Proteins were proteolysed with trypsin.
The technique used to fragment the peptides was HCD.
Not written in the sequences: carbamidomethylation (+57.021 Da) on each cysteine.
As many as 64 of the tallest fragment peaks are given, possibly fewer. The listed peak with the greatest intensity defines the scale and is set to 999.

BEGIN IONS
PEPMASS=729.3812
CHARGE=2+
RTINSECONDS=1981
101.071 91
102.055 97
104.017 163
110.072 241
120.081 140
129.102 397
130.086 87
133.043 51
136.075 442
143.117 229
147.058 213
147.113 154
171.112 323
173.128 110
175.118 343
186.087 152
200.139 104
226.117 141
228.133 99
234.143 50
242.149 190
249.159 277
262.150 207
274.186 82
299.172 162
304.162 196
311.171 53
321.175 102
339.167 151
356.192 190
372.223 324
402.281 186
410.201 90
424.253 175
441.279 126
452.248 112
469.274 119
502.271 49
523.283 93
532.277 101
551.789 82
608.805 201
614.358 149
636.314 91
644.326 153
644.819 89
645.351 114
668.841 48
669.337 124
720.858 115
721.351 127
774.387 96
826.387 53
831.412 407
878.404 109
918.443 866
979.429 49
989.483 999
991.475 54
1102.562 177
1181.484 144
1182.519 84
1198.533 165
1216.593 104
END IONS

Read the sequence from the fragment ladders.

Converting the precursor at m/z 729.3812 (2+) to neutral mass gives 1456.748 Da.

Stepping through the y ions from the C-terminus, beginning from water plus a proton (19.018):
y1 175.118: +156.100 = R
y2 274.186: +99.068 = V
y3 402.281: +128.095 = K
y5 614.358: +212.077 = possibly D + P
y6 774.387: +160.029 = C(+57.02)
y7 831.412: +57.025 = G
y8 918.443: +87.031 = S
y9 989.483: +71.040 = A
y10 1102.562: +113.079 = L/I
Gap from the last y ion to MH+: 355.19 = a gap, not read here

With a proton (1.007) as the starting point, the b ladder from the N-terminus reads:
b2 171.112: +170.105 = possibly A + V, or G + L/I
b3 242.149: +71.037 = A
b4 356.192: +114.043 = N
b5 469.274: +113.082 = L/I

Putting the steps together: {170.105}ANLASGC{212.077}KVR. This is not a full sequence. L = Leu or Ile.

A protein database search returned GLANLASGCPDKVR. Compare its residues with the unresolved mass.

GL accounts for the 170.105 gap (calc. 170.106).
PD accounts for the 212.077 gap (calc. 212.080).
Peptide mass: 1456.746 Da (calculated).

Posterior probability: 0.99
Annotation:
  989.483 y9
  918.443 y8
  831.412 y7
  175.118 y1
  171.112 b2
  143.117 a2
  608.805 y11^2
  242.149 b3
  356.192 b4
  402.281 y3
  1102.562 y10
  299.172 int LAN
  644.326 y12^2
  186.087 int AN
  339.167 b4-NH3
  614.358 y5
  441.279 a5
  469.274 b5
  720.858 p-NH3^2
  452.248 b5-NH3
  200.139 int NL-CO
  228.133 int NL
  774.387 y6
  523.283 b6-NH3
  551.789 y10^2
  274.186 y2
  826.387 b9-H2O
  133.043 immonium C(cam)